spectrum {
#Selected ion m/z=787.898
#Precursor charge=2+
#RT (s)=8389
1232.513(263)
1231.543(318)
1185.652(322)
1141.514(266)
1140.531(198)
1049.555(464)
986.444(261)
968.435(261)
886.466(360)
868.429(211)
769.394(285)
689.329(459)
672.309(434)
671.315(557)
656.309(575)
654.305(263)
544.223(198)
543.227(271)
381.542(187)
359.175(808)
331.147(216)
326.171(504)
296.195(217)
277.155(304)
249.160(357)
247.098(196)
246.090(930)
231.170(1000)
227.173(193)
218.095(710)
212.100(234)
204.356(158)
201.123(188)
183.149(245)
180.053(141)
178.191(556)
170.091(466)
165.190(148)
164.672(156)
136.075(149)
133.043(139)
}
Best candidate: NMITGTAPLDGC[Carbamidomethyl]ILV [0.90]
Modified residues: carbamidomethylation on C12
Chemical formula: C67H115N17O22S2
Calculated mass: 1573.7844 Da
Cleavages seen: 5 of 14
Protein: Elongation factor Tu, mitochondrial (TUFM, P49411)
Specificity: one end was not made by the enzyme
Stretches of unproven order: N1-M2, T4-A7, P8-C12, L14-V15
Peak identities: 231.170 y2, 886.466 y8, 246.090 b2, 359.175 b3, 689.329 b7, 1231.543 b12, 671.315 b7-H2O, 218.095 a2, 326.171 int(PLD), 656.309 int(PLDGC[Carbamidomethyl]I), 133.043 C(cam) immonium

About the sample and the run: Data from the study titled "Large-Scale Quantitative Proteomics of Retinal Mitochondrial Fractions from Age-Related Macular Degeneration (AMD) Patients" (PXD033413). Species of origin: Homo sapiens. Protein cleavage by trypsin. Mass spectrometer: Orbitrap Fusion Lumos.